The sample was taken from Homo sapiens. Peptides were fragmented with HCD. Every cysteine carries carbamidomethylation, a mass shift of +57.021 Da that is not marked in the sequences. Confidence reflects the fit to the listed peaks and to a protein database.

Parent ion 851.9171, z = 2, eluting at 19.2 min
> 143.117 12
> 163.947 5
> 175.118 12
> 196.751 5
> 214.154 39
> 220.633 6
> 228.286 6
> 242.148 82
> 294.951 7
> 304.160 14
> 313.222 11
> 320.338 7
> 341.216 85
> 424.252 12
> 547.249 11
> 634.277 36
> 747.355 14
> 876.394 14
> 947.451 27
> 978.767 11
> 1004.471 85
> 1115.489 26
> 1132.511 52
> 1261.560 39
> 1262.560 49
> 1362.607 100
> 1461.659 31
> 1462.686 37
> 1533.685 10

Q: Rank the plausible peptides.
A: [+42.0106]-KAVTEQGAELSNEER, probability 0.99

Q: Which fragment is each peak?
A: y12 (1362.607), y9 (1004.471), b3 (341.216), b2 (242.148), y10 (1132.511), y11+i (1262.560), y11 (1261.560), a2 (214.154), y5 (634.277), y13 (1461.659), y8 (947.451), y10-NH3 (1115.489), y2 (304.160), y6 (747.355), y7 (876.394), y1 (175.118), b4-H2O (424.252), a1 (143.117), a3 (313.222), y4 (547.249)

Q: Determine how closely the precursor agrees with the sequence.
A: The m/z should be 851.9158 in theory, so the error is +1.6 ppm.

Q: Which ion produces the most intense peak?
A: m/z 1362.607 = y12; the last 12 residues (TEQGAELSNEER), charge 1+.

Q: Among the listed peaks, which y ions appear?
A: y1, y2, y4, y5, y6, y7, y8, y9, y10, y11, y12 and y13.